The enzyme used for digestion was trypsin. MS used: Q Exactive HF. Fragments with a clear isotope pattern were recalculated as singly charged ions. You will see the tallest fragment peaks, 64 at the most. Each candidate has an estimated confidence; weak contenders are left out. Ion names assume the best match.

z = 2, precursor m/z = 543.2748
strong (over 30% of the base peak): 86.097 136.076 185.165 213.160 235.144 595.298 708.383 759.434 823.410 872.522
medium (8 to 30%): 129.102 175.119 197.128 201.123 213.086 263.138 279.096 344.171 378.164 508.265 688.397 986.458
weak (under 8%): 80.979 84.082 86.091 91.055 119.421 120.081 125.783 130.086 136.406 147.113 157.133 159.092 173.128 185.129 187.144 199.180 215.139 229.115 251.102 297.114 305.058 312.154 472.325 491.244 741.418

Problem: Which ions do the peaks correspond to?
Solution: 175.12 -> y_1; 508.27 -> y_3; 595.30 -> y_4; 708.38 -> y_5; 823.41 -> y_6; 263.14 -> b_2; 378.16 -> b_3; 491.24 -> b_4; 344.17 -> y_2-17; 235.14 -> a_2; 173.13 -> int. IS-28; 201.12 -> int. IS; 229.12 -> int. DI; 251.10 -> int. YD-28; 279.10 -> int. YD; 86.10 -> imm L/I; 120.08 -> imm F; 136.08 -> imm Y; 159.09 -> imm W

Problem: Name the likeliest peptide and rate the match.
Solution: VYDISFWR
Match probability: 0.99
Next best: none

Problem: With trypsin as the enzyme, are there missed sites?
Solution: None present.